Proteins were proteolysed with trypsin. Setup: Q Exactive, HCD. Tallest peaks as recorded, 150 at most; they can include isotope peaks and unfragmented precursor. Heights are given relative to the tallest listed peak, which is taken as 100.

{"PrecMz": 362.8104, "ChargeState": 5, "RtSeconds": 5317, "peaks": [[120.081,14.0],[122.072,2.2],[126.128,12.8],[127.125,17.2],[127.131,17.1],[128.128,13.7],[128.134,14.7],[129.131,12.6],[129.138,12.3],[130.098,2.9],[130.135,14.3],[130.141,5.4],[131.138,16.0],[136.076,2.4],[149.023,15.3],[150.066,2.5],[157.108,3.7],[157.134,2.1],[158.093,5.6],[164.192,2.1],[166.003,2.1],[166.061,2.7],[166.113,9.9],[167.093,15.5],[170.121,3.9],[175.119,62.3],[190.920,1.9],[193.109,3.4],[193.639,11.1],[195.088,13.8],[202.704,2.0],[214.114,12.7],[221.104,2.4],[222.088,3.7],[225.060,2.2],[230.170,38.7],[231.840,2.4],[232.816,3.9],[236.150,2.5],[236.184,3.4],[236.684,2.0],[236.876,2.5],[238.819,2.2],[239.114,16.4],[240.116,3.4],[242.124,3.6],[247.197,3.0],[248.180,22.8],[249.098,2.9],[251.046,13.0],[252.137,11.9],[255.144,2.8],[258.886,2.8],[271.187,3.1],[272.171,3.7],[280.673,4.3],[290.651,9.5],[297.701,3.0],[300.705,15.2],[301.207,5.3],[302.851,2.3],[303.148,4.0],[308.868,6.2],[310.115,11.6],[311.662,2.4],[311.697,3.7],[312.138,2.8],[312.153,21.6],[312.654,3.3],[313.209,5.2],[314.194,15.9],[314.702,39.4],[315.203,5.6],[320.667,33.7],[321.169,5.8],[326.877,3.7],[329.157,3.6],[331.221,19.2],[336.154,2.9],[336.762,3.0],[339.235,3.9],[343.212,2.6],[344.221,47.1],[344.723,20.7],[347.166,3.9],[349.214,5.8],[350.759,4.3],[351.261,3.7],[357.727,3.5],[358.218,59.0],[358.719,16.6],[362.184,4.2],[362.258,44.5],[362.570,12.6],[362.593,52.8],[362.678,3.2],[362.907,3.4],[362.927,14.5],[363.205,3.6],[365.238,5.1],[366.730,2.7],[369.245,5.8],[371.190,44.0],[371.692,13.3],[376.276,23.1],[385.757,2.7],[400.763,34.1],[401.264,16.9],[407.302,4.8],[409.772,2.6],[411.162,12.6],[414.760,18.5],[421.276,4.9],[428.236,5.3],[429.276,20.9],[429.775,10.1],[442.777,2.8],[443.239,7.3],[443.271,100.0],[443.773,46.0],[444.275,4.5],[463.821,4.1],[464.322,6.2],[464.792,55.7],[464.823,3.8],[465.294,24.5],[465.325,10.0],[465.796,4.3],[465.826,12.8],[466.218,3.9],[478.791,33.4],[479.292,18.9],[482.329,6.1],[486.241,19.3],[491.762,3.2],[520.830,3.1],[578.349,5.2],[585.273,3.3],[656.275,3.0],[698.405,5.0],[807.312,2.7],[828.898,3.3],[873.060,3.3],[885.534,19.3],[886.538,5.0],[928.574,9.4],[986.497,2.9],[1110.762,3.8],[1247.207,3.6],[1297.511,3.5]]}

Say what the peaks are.
175.119 y1 +R, 331.221 y2 +R, 166.113 y2++, 252.137 y4++ +GD, 320.667 y5++ +H, 214.114 y5+++, 371.190 y6++ +T, 491.762 y9++ +GAL, 193.639 b1++ +[TMT6plex]-R, 314.702 b3++ +LE, 358.218 b4++ +S, 414.760 b5++ +L, 885.534 b6 +G, 443.271 b6++, 478.791 b7++ +A, 157.108 y1-H2O, 158.093 y1-NH3, 313.209 y2-H2O, 314.194 y2-NH3, 428.236 y3-H2O, 486.241 y4-NH3, 311.662 y5-H2O++, 312.153 y5-NH3++, 482.329 b2-NH3, 698.405 b4-NH3, 349.214 b4-H2O++, 167.093 internal-HG-CO, 195.088 internal-HG, 221.104 internal-TH-H2O, 239.114 internal-TH, 310.115 internal-HGD, 329.157 internal-GDR, 411.162 internal-THGD, 466.218 internal-HGDR, 230.170 cleaved tag, 126.128 reporter, 127.125 reporter, 127.131 reporter, 128.128 reporter, 128.134 reporter, 129.131 reporter, 129.138 reporter, 130.135 reporter, 130.141 reporter, 131.138 reporter, 240.116 internal-TH isotope, 312.654 y5-NH3++ isotope, 315.203 b3++ isotope, 321.169 y5++ isotope, 358.719 b4++ isotope, 371.692 y6++ isotope, 443.773 b6++ isotope, 444.275 b6++ 2nd isotope, 479.292 b7++ isotope, 886.538 b6 isotope

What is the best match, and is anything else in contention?
[TMT6plex]-RLESLGALTHGDRR [99%]

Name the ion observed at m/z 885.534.
Identity of m/z 885.534: b6 - the first 6 residues (RLESLG), charge 1+.

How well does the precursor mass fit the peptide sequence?
Expected m/z 362.8107; deviation -0.9 ppm.

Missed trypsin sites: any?
The enzyme failed to cut after R1 and R13, giving a count of 2.